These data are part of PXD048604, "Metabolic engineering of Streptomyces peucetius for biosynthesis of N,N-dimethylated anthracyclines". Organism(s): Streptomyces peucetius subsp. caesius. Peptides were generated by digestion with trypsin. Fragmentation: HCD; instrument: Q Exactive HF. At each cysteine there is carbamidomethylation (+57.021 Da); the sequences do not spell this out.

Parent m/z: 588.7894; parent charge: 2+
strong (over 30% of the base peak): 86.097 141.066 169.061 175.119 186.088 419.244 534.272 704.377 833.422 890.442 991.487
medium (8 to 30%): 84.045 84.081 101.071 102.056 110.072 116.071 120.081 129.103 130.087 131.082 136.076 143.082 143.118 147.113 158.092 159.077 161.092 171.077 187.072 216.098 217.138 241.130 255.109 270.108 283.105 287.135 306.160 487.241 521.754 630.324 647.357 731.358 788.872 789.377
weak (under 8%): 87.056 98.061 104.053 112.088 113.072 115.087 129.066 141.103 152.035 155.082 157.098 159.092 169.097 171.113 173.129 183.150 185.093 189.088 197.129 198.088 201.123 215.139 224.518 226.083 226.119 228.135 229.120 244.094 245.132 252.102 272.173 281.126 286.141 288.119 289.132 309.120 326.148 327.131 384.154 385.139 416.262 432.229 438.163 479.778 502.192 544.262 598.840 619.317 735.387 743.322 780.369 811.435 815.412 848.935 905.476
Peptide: ANTGEGLDLMR (0.99)
Modifications: none | Molecular formula: C47H81N15O18S | Calculated monoisotopic mass: 1175.5605 Da | Matched intensity: 65% | Cleavages seen: 9 of 10 | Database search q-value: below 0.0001 | Neutral mass: 1175.564 Da | Stretches of unproven order: A1-N2
Annotation:
704.377	y6
175.119	y1
890.442	y8
186.088	b2
86.097	imm(L/I)
419.244	y3
534.272	y4
991.487	y9
141.066	int. TG-H2O
169.061	b2-NH3
833.422	y7
159.077	int. TG
84.045	imm(E-H2O)
270.108	b3-NH3
158.092	a2
102.056	imm(E)
306.160	y2
647.357	y5
187.072	int. GE
216.098	int. NT
287.135	b3
131.082	int. TG-CO
630.324	y5-NH3
487.241	y9-H2O++
217.138	int. LM-CO
143.118	int. GL-CO
815.412	y7-H2O
327.131	b4-NH3
544.262	y10-H2O++
112.088	imm(R-NH3)
244.094	int. GEG
171.113	int. GL
226.083	int. GEG-H2O
87.056	imm(N)
289.132	y2-NH3
229.120	int. LD
198.088	int. NT-H2O
288.119	int. TGE
326.148	b4-H2O
286.141	int. GLD
104.053	imm(M)
245.132	int. LM
201.123	int. LD-CO